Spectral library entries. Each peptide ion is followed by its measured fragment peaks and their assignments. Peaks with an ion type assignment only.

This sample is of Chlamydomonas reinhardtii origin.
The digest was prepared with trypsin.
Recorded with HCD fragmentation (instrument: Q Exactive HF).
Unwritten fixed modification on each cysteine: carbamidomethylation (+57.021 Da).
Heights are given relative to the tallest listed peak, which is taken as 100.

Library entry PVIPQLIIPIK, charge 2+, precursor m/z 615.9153
(86.097 27) (imm(L/I))
(101.071 4) (imm(Q))
(129.102 7) (y1-H2O)
(130.086 6) (y1-NH3)
(147.113 14) (y1)
(169.133 99) (a2)
(183.149 13) (IP-CO internal)
(197.128 100) (b2)
(199.180 1) (LI-CO internal)
(211.144 9) (IP internal)
(214.154 1) (QL-CO internal)
(226.118 40) (PQ internal)
(227.175 2) (LI internal)
(242.150 3) (QL internal)
(260.196 4) (y2)
(310.213 6) (b3)
(324.228 1) (IIP internal)
(339.202 51) (IPQ internal)
(357.249 23) (y3)
(452.286 34) (IPQL internal)
(461.308 2) (y8++)
(470.335 6) (y4)
(535.321 2) (b5)
(565.371 11) (PQLII internal)
(583.415 1) (y5)
(662.427 2) (PQLIIP internal)
(696.502 2) (y6)
(921.608 8) (y8)
(1034.692 2) (y9)
Confidence: confident

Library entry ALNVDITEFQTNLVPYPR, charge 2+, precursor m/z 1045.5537
(157.134 58) (a2)
(158.092 13) (y1-NH3)
(169.133 16) (VP-CO internal)
(175.119 81) (y1)
(185.129 54) (b2)
(186.124 18) (NV-CO internal)
(197.129 13) (VP internal)
(201.123 25) (DI-CO internal)
(214.118 31) (NV internal)
(215.139 18) (IT internal)
(228.134 31) (LN internal)
(229.118 20) (DI internal)
(255.146 53) (y2-NH3)
(272.171 73) (y2)
(299.173 36) (b3)
(329.145 30) (NVD internal)
(398.242 19) (b4)
(513.271 16) (b5)
(532.289 100) (y4)
(631.360 14) (y5)
(1234.645 33) (y10)
(1363.697 29) (y11)
(1464.755 29) (y12)
(1577.819 19) (y13)
(1692.834 41) (y14)
Confidence: confident